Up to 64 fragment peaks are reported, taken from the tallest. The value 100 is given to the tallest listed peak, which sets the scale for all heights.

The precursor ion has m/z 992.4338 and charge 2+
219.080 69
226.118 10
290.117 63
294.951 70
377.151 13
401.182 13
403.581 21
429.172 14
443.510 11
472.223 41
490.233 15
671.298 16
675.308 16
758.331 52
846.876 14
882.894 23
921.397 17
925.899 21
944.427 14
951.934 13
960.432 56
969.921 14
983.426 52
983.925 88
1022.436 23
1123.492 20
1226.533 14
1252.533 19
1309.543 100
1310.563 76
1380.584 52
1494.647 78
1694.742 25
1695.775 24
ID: M(ox)AASLNAGETTYSLEHASD (confidence 99%)
Modified residues: oxidation on M1 | Calculated mass: 1982.8528 Da | Cleavages seen: 15 of 18 | Source protein: Rabenosyn-5 (RBSN, Q9H1K0) | Position in protein: 299-317 | Precursor neutral mass: 1982.853 Da | Stretches of unproven order: M1-A2, L14-E15, A17-S18
Annotated peaks: 1309.543 (y12), 983.925 (parent-NH3²⁺), 1494.647 (y14), 219.080 (b2), 290.117 (b3), 960.432 (parent-CH4SO²⁺), 983.426 (parent-H2O²⁺), 1380.584 (y13), 758.331 (y7), 472.223 (b5-H2O), 1694.742 (y16), 1022.436 (y9), 925.899 (b18²⁺), 1123.492 (y10), 1252.533 (y11), 921.397 (y8), 671.298 (y6), 675.308 (b7), 490.233 (b5), 1226.533 (b12), 846.876 (b16²⁺), 429.172 (y4), 944.427 (b10-H2O), 377.151 (b4), 226.118 (b3-CH4SO)

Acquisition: Sampled organism(s): Homo sapiens. Fragmented using HCD.